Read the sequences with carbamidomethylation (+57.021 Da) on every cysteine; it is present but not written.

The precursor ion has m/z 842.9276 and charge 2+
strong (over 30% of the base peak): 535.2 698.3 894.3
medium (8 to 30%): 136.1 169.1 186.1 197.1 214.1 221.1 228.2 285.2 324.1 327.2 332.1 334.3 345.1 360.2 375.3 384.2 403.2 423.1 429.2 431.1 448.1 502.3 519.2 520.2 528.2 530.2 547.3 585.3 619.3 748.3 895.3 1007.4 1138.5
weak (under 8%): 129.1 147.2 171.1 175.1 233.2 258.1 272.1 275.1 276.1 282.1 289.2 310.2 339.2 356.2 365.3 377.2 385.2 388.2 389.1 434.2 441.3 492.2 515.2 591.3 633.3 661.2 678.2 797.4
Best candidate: YGLNVMIPVYCVEK
P(correct): 99%
Modified residues: only the fixed ones
Monoisotopic mass: 1683.8364 Da
Precursor error: +2.5 ppm
Intensity explained: 47%
Bond coverage: 12 of 13
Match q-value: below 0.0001
Source protein: Uncharacterized protein (SPN3US_0162, G5DEQ5)
Species: Salmonella phage
Residues whose order the peaks leave open: Y1-G2
Labelled peaks: y1-H2O = 129.1 | y1 = 147.2 | b2 = 221.1 | y2-H2O = 258.1 | y2 = 276.1 | b3 = 334.3 | y3 = 375.3 | b4-NH3 = 431.1 | b4 = 448.1 | a5 = 519.2 | b5-NH3 = 530.2 | y4 = 535.2 | b5 = 547.3 | y10²⁺ = 619.3 | b6-NH3 = 661.2 | b6 = 678.2 | y5 = 698.3 | y6 = 797.4 | y7 = 894.3 | y7 M+1 = 895.3 | y8 = 1007.4 | y9 = 1138.5

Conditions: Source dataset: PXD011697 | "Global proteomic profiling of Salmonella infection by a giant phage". Species: Salmonella phage SPN3US. Sample details: material: cells; medium: M9CA medium with glucose. Proteolysis was carried out with trypsin. Instrument = Orbitrap Fusion Lumos. Fragment masses are of low resolution, good to about 0.5 m/z.